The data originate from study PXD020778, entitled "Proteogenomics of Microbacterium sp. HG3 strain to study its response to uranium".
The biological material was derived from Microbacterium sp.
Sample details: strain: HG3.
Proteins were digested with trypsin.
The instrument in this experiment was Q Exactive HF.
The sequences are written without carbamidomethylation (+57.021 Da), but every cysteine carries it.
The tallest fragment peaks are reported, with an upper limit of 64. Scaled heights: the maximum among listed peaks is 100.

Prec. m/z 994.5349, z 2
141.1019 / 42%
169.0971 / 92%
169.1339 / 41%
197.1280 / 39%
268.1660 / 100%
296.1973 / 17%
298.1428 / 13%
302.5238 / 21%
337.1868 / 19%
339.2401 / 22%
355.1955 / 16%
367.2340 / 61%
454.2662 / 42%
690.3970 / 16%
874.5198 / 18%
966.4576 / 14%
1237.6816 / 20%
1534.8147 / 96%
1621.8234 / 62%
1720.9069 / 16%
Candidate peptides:
1. APVVSPAEFTDAITVITEK (prob. 0.90)
Chemical formula: C90H146N20O30
Error: +1.9 ppm
Share of listed intensity explained: 91%
Backbone bonds with an ion: 7 of 18
Peak identities:
141.1019 / 42% = a2
169.0971 / 92% = b2
169.1339 / 41% = int(PV-CO)
197.1280 / 39% = int(PV)
268.1660 / 100% = b3
296.1973 / 17% = int(PVV)
298.1428 / 13% = ?
302.5238 / 21% = ?
337.1868 / 19% = ?
339.2401 / 22% = a4
355.1955 / 16% = int(VSPA)
367.2340 / 61% = b4
454.2662 / 42% = b5
690.3970 / 16% = y6
874.5198 / 18% = y8
966.4576 / 14% = ?
1237.6816 / 20% = y11
1534.8147 / 96% = y14
1621.8234 / 62% = y15
1720.9069 / 16% = y16